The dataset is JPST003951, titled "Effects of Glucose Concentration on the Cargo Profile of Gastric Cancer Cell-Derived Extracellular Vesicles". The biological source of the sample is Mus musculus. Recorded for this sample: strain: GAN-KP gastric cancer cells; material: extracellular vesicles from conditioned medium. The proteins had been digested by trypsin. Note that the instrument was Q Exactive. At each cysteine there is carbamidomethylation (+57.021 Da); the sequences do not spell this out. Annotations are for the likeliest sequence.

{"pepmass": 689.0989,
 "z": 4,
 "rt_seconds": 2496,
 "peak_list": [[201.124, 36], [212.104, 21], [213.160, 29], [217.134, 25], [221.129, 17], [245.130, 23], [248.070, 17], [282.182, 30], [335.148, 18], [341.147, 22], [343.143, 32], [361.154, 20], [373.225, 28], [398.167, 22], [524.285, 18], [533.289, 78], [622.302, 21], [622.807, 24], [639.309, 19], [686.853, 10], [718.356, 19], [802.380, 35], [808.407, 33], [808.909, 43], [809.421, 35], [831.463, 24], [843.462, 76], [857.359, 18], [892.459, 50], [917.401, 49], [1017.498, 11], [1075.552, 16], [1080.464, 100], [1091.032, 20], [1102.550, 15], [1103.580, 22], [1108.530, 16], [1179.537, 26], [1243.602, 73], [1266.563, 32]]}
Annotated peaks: b2+ (213.160); PNE internal (341.147); LCS-H2O internal (343.143); LCS internal (361.154); PFK internal (373.225); GPNE internal (398.167); y11++ (622.302); y11++ isotope (622.807); y6+ (718.356); y14++ (808.407); y14++ isotope (808.909); y16++ (892.459); y9+ (1017.498); y20++ (1091.032); y11+ (1243.602)
Leading candidate: VLCSLGPNEPAPFKPEGELHEFGTK
Estimated confidence: strong, 90%
Close rivals: none
Modified residues: only the fixed ones
Chemical formula: C124H189N31O38S
Monoisotopic mass: 2752.3531 Da
Error: +4.9 ppm
Bond coverage: 7 of 24
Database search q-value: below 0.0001
From protein: Neurobeachin-like protein 2 (Nbeal2, Q6ZQA0)
Location: 819-843
Taxon: Mus musculus